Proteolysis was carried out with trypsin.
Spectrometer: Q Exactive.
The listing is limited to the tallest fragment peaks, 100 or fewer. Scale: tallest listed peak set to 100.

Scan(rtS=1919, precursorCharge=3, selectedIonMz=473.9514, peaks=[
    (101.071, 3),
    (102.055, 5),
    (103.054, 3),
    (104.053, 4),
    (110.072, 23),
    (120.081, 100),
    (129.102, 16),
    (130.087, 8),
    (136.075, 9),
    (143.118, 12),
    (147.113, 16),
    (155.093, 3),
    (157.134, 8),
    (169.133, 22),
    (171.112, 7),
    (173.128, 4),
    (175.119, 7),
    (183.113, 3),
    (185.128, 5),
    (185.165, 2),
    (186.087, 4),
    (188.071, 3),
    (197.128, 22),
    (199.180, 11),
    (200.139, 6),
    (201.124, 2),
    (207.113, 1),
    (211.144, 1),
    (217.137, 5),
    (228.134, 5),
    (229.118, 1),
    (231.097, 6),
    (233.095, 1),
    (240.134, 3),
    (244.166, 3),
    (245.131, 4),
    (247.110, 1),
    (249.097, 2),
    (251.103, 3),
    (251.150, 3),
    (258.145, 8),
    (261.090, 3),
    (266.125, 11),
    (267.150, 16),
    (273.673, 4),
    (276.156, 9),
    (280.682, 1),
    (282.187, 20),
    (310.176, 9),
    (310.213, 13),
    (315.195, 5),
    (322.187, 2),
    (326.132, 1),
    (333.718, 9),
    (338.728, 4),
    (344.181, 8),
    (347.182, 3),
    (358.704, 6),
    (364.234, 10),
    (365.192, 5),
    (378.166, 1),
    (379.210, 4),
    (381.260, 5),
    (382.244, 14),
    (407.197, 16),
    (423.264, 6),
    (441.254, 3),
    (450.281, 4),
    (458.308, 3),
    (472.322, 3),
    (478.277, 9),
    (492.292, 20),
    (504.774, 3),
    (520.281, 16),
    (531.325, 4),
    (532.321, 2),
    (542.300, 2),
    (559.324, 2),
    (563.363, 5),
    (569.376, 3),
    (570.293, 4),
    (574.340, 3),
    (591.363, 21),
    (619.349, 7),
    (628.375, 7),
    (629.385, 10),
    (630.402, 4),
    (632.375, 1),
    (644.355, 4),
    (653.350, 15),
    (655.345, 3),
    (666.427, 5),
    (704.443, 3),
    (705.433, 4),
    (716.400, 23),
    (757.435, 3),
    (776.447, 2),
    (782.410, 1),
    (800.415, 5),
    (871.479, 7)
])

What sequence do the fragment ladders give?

The precursor, m/z 473.9514 with charge state 3+, has neutral mass 1418.832 Da.

y ions, from the C-terminus, starting at water plus a proton (19.018):
y1 147.113: +128.095 = K
y2 276.156: +129.043 = E
y3 407.197: +131.041 = M
y4 520.281: +113.084 = L/I
y5 619.349: +99.068 = V
y6 716.400: +97.051 = P
From the end of the y ladder to the whole peptide (MH+): 703.44 = a gap (residues unknown)

The b series is read from the N-terminus and starts from a proton (1.007):
b? 364.234: +363.227 = a gap (residues unknown)
b? 492.292: +128.058 = Q
b? 591.363: +99.071 = V
b? 704.443: +113.080 = L/I

Result: {363.227}QVLPVLMEK, incomplete where a mass is shown. Each L may be isoleucine.

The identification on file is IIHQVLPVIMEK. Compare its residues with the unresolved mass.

363.227 = IIH (calculated 363.227)
The peptide's calculated mass is 1418.832 Da.

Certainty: 99%
Peak annotations: imm H 110.072 | y6 716.400 | b5 591.363 | b4 492.292 | y1-18 129.102 | y4 520.281 | y3 407.197 | y1 147.113 | int(VLP) 310.213 | a2 199.180 | b3 364.234 | y2 276.156 | int(IHQV) 478.277 | y5^2 310.176 | y2-18 258.145 | y1-17 130.087 | y5 619.349 | y6^2 358.704 | int(HQV) 365.192 | imm E 102.055 | a5 563.363 | imm M 104.053 | int(IHQ) 379.210 | int(PVIME) 570.293 | int(PVIM) 441.254 | imm Q 101.071 | b6 704.443 | b5-17 574.340